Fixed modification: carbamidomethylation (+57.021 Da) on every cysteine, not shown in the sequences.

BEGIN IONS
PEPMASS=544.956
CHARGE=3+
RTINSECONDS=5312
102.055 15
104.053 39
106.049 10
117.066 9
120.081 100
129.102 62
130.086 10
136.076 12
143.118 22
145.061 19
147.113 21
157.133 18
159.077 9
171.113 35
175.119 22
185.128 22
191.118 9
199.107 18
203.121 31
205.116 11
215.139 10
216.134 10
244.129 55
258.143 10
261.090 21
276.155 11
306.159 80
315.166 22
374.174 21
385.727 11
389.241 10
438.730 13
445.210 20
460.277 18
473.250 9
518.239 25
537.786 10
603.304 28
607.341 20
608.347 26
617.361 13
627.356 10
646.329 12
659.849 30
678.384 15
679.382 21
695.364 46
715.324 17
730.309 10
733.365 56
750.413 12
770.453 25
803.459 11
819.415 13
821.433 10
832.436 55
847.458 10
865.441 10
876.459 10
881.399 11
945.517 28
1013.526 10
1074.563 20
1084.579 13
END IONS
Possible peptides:
1. SGVALMEIVSKPDMR 0.99
PTMs: none
Molecular formula: C69H121N19O22S2
Monoisotopic mass: 1631.8375 Da
Explained intensity: 53%
Bond coverage: 12 of 14
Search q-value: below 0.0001
Measured neutral mass: 1631.846 Da
Order not fixed by the main ion series: S1-G2, P12-D13
Fragment annotation: 102.055: imm. E, 104.053: imm. M, 117.066: a(2), 143.118: VA-28 internal, 145.061: b(2), 157.133: AL-28 internal, 171.113: VA internal, 175.119: y(1), 185.128: AL internal, 216.134: a(3), 244.129: b(3), 261.090: ME internal, 306.159: y(2), 315.166: b(4), 374.174: LME internal, 445.210: ALME internal, 518.239: y(4), 537.786: y(9)^2, 603.304: y(10)^2, 646.329: y(5), 659.849: y(11)^2, 695.364: y(12)^2, 733.365: y(6), 832.436: y(7), 945.517: y(8), 1074.563: y(9)

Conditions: Enzymatic digestion was performed using trypsin. Which instrument and fragmentation? Orbitrap Exploris 480 and HCD.